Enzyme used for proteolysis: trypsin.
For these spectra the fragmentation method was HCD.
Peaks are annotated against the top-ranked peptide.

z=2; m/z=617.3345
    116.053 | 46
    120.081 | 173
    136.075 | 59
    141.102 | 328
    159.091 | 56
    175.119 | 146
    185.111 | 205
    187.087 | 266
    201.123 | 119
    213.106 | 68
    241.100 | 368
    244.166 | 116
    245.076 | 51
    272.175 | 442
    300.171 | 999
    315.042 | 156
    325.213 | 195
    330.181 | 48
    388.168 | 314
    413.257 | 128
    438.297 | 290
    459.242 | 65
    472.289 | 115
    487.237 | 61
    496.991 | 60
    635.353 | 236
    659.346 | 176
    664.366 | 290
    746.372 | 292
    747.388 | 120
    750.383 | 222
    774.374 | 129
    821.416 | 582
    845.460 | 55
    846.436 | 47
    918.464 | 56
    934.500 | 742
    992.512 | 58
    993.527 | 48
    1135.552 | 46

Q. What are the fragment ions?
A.
300.171	b2
934.500	y8
821.416	y7
272.175	y2
635.353	y5
750.383	y6
175.119	y1
413.257	b3
201.123	internal SL
472.289	y4
459.242	y8-17^2
136.075	Imm-Y
159.091	Imm-W

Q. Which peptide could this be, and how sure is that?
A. LWIAN(deam)YSLPR
Match confidence: 99%

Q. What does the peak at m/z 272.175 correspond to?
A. Assignment for m/z 272.175: y2, i.e. the last 2 residues (PR), charge 1+.